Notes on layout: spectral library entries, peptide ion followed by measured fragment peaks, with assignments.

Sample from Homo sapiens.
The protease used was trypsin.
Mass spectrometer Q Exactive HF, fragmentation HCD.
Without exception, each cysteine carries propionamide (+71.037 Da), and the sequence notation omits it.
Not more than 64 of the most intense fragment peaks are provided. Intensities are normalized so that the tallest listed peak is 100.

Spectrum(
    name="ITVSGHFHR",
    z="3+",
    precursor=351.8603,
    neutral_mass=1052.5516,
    mz_array=[86.097, 504.279, 171.149, 207.113, 175.119, 467.226, 603.346, 129.102, 120.081, 84.081, 147.113, 173.129, 545.342, 446.274, 375.236, 740.359, 199.144, 131.082, 589.314, 136.076, 110.072, 130.087, 370.684, 486.267, 215.139, 84.045, 159.076, 187.144, 201.124, 237.135, 104.053, 87.056, 74.061, 428.262, 253.093, 298.657, 272.172, 112.087, 158.093, 489.293, 304.161, 102.055, 101.072, 474.283, 420.218, 588.338, 143.118, 590.343, 246.182, 459.245, 183.113, 653.327, 209.104, 470.743, 327.166, 271.177, 142.123, 494.298, 334.149, 605.304, 157.134, 197.129, 487.253, 312.181],
    intensity_array=[100, 74, 48, 37, 33, 30, 28, 21, 19, 19, 15, 15, 13, 13, 12, 12, 11, 11, 10, 10, 10, 10, 8, 8, 7, 7, 6, 6, 6, 6, 6, 6, 5, 5, 5, 5, 5, 4, 4, 4, 4, 4, 4, 4, 4, 4, 4, 3, 3, 3, 3, 3, 3, 3, 3, 3, 3, 3, 3, 3, 3, 3, 3, 3],
    ion=["L/I immonium", "", "", "", "y1", "", "", "", "F immonium", "", "", "", "", "", "", "y6", "", "", "", "", "H immonium", "", "y6 2+", "", "b2", "", "", "a2", "", "", "", "", "T immonium", "", "", "y4 2+", "", "R-NH3 immonium", "y1-NH3", "", "", "", "", "", "y7 2+", "", "", "", "", "y3", "", "y5", "", "y8 2+", "y5 2+", "", "", "", "", "", "", "b2-H2O", "", "y2"]
)
Assignment confidence: almost certain